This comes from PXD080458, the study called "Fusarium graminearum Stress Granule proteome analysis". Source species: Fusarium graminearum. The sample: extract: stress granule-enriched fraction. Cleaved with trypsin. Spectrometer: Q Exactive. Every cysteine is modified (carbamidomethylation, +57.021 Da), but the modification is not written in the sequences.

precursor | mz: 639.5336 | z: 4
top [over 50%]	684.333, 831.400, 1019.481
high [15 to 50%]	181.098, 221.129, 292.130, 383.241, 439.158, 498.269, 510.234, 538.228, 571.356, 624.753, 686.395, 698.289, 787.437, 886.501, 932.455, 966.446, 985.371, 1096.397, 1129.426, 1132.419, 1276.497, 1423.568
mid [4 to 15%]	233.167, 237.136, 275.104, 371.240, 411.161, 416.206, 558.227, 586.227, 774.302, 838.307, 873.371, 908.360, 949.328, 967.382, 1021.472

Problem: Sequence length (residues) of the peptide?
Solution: A total of 21 residues.

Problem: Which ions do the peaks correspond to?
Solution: y3 +HVK = 383.241, y4 +D = 498.269, y6 +GE = 684.333, y7 +F = 831.400, y7 2+ = 416.206, y8 +T = 932.455, y9 +S = 1019.481, b2 +YQ = 292.130, b9 = 1129.426, b10 +F = 1276.497, b11 +F = 1423.568, b2-NH3 = 275.104, b8-NH3 = 949.328, internal HV = 237.136, internal GEDH = 439.158

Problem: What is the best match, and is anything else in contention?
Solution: YQDGYDHSYFFISTFGEDHVK
How sure: firm

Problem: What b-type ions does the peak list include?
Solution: b2, b9, b10 and b11.

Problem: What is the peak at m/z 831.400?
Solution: The m/z 831.400 peak is y7, meaning the last 7 residues (FGEDHVK), charge 1+.